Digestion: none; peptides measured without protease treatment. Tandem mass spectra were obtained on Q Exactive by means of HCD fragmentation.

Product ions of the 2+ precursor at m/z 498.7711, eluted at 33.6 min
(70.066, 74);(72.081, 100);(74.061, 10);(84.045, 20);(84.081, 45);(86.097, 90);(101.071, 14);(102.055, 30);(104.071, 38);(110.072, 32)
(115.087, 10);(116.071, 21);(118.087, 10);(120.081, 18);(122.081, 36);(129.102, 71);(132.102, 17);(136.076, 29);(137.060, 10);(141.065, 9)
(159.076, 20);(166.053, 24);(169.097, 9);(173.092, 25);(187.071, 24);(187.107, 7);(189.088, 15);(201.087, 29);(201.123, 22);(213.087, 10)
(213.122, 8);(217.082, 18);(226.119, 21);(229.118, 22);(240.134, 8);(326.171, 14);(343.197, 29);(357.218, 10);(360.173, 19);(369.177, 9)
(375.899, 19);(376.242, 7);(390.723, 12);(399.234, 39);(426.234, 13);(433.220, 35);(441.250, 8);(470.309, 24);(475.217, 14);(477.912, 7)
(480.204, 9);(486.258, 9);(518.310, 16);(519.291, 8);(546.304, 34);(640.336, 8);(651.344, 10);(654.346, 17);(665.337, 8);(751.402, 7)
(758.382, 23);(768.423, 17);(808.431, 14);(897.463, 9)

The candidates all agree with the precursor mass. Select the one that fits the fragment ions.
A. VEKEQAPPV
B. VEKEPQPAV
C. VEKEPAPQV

Option C: VEKEPAPQV.

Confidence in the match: very high, 99%
Explained peaks:
mz,ion
70.066,imm(P)
72.081,imm(V)
84.045,imm(E-H2O)
84.081,imm(K-NH3)
101.071,imm(Q)
102.055,imm(E)
118.087,y1
201.123,a2
229.118,b2
326.171,y3-NH3
343.197,y3
357.218,b3
426.234,internal KEPA
486.258,b4
640.336,y6
654.346,b6
751.402,b7
768.423,y7
897.463,y8